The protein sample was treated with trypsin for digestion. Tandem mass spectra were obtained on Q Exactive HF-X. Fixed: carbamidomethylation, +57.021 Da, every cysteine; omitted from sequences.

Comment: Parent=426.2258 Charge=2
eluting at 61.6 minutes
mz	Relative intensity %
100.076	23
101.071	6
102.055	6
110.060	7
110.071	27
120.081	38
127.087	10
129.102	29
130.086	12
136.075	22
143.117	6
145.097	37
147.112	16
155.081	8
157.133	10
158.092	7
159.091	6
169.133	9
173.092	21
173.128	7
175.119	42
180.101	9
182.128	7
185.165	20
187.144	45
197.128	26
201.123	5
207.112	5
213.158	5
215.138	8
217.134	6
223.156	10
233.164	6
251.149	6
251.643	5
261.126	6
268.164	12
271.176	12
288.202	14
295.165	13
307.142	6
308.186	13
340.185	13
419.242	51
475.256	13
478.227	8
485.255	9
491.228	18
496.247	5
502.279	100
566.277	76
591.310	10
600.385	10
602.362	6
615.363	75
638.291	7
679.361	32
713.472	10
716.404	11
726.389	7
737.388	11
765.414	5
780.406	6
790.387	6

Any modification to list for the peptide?
Yep: oxidation on M4.

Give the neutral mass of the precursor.
With 1.00728 as the proton mass, (m/z − 1.00728) × 2 = 850.437 Da.

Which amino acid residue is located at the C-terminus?
Arginine (R).

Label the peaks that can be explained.
m/z 175.12: y1 +R
m/z 288.20: y2 +L
m/z 419.24: y3 +M
m/z 566.28: y4 +M[Oxidation]
m/z 679.36: y5 +I
m/z 340.19: y5 2+
m/z 780.41: y6 +T
m/z 173.09: b2 +AT
m/z 158.09: y1-NH3
m/z 271.18: y2-NH3
m/z 502.28: y4-CH4SO
m/z 615.36: y5-CH4SO
m/z 308.19: y5-CH4SO 2+
m/z 155.08: b2-H2O
m/z 268.16: b3-H2O
m/z 145.10: a2

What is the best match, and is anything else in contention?
ATIM[Oxidation]MLR - high

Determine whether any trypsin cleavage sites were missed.
No, none.

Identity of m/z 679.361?
The identity of the m/z 679.361 peak is y5: the last 5 residues (IMMLR), charge 1+.

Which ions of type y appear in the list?
y1, y2, y3, y4, y5 and y6.